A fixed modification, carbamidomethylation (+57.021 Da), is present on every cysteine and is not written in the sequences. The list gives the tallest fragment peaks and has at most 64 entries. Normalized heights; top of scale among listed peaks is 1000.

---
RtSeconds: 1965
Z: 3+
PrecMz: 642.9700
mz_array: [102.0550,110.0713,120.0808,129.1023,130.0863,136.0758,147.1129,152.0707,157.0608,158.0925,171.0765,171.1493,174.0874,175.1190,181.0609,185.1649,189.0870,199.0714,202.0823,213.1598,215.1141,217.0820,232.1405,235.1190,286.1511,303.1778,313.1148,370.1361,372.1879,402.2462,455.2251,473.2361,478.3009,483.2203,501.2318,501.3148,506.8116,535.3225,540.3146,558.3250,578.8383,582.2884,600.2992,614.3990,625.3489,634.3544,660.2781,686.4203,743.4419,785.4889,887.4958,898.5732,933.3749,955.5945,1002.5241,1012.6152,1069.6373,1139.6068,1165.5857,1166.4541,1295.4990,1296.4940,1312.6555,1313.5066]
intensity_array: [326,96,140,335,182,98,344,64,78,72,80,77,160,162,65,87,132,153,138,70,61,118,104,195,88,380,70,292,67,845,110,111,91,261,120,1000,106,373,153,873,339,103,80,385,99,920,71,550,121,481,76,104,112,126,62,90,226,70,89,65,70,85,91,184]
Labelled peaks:
| m/z | ion |
|---|---|
| 501.31 | y5 |
| 402.25 | y4 |
| 614.40 | y6 |
| 303.18 | y3 |
| 102.06 | E immonium |
| 1313.51 | b11 |
| 175.12 | y1 |
| 174.09 | a2 |
| 120.08 | F immonium |
| 202.08 | b2 |
| 743.44 | y7 |
| 232.14 | y2 |
| 136.08 | Y immonium |
| 110.07 | H immonium |
| 1312.66 | y12 |
| 1165.59 | y11 |
| 286.15 | y3-NH3 |
| 1296.49 | b11-H2O+i |
| 887.50 | y9 |
| 158.09 | y1-NH3 |
| 1295.50 | b11-H2O |
| 1166.45 | b10-H2O |
| 1002.52 | y10 |
| 215.11 | y2-NH3 |
Proposed sequence: NSYP(+15.99)HFYDGSEIVVAGR
Estimated probability: 0.40
Alternative assignments: NSYPH(+15.99)FYDGSEIVVAGR (confidence 0.35)
Measured neutral mass: 1925.888 Da

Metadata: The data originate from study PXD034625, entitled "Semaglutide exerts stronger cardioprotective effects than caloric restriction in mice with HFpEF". The sample was obtained from Mus musculus. Sample conditions: material: blood plasma. The digest was prepared with trypsin. Ions fragmented via HCD.